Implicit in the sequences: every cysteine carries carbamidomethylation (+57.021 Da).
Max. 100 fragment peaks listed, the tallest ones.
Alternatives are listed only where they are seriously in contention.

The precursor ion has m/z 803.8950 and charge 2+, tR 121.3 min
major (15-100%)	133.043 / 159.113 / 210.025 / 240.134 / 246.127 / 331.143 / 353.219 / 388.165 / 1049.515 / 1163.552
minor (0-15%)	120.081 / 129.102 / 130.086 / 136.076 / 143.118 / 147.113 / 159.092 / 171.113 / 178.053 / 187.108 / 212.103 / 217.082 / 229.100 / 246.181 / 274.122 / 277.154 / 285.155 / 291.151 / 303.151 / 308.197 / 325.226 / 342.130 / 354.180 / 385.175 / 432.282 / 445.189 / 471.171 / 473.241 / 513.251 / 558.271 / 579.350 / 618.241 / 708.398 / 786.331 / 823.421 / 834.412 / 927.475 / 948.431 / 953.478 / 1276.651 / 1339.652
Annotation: 147.11 [y(1)], 246.18 [y(2)], 432.28 [y(4)], 579.35 [y(5)], 708.40 [y(6)], 823.42 [y(7)], 1049.52 [y(9)], 1163.55 [y(10)], 1276.65 [y(11)], 171.11 [b(2)], 331.14 [b(3)], 558.27 [b(5)], 129.10 [y(1)-H2O], 130.09 [y(1)-NH3], 143.12 [a(2)], 303.15 [a(3)], 159.11 [internal SV-CO], 187.11 [internal SV], 212.10 [internal NP], 246.13 [internal LC-CO], 274.12 [internal LC], 342.13 [internal PED], 388.17 [internal CLN], 471.17 [internal PEDE], 618.24 [internal PEDEF], 120.08 [Imm-F], 133.04 [Imm-C(cam)]
Best hit: GLCLNPEDEFSVVK - 99%
Formula: C70H111N17O24S | Monoisotopic mass: 1605.7709 Da | Precursor error: +2.9 ppm | Share of listed intensity explained: 75% | Bond coverage: 10 of 13 | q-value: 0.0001

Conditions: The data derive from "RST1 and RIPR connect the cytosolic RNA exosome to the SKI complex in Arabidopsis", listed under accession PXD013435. Sample organism: Arabidopsis thaliana. The sample: strain: Col-0; material: flower buds. The protease used was trypsin. MS instrument: Q Exactive.